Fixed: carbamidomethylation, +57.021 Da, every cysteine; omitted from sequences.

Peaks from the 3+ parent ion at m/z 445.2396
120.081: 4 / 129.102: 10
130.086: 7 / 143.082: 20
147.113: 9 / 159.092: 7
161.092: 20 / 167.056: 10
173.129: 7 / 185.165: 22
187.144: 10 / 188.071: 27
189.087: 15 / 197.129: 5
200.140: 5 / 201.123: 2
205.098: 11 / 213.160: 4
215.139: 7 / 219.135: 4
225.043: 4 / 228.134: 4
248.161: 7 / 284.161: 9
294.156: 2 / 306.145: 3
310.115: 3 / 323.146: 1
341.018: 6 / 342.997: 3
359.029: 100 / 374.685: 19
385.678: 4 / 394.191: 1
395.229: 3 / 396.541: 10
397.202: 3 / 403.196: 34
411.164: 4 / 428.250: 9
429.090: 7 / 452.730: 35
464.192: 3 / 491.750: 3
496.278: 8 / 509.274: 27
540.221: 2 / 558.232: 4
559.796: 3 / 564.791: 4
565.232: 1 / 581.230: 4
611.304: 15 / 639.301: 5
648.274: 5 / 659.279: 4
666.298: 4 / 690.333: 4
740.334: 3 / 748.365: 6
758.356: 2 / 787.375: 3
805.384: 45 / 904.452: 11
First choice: KSTLVGHDTFTK
Posterior probability: 0.90
Other candidates: -
Molecular formula: C59H96N16O19; Matched intensity: 41%; Cleavages seen: 10 of 11; Species: Streptomyces avidinii; Neutral mass: 1332.697 Da; Peptide ends: one end was not made by the enzyme; Residues whose order the peaks leave open: K1-S2
Peak labels:
120.081,imm(F)
129.102,y1-H2O
130.086,y1-NH3
147.113,y1
159.092,b3(2+)
248.161,y2
294.156,int VGH
310.115,int GHD
374.685,y6(2+)
394.191,y7-H2O(2+)
395.229,y3
403.196,y7(2+)
411.164,int GHDT
452.730,y8(2+)
496.278,y4
509.274,y9(2+)
559.796,y10(2+)
611.304,y5
748.365,y6
787.375,y7-H2O
805.384,y7
904.452,y8

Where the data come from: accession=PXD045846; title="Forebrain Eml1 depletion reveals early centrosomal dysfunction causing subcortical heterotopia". This one is from Mus musculus. The protein sample was treated with trypsin for digestion. Recorded with HCD fragmentation (instrument: Q Exactive).